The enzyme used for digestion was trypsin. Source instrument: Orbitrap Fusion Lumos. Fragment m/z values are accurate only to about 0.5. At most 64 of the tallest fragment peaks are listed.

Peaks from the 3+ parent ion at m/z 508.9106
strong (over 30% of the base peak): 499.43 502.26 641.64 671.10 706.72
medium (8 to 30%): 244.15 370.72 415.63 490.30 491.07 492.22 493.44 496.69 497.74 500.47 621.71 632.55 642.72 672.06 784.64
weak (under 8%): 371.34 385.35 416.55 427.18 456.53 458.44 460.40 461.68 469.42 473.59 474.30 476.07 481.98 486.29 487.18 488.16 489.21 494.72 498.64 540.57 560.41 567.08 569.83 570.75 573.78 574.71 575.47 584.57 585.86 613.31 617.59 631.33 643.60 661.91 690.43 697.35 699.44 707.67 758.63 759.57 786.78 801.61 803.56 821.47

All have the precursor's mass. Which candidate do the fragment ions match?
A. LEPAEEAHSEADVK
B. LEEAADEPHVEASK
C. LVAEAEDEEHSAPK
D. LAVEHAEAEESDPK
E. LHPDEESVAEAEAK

Chosen: D (LAVEHAEAEESDPK). b and y ions matched: 4 for A, 4 for B, 6 for C, 10 for D and 1 for E.

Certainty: very likely
Interpreted peaks:
244.15,y2
621.71,y11^2+
632.55,b12-H2O^2+
641.64,b12^2+
671.10,y12^2+
706.72,y13^2+
821.47,b8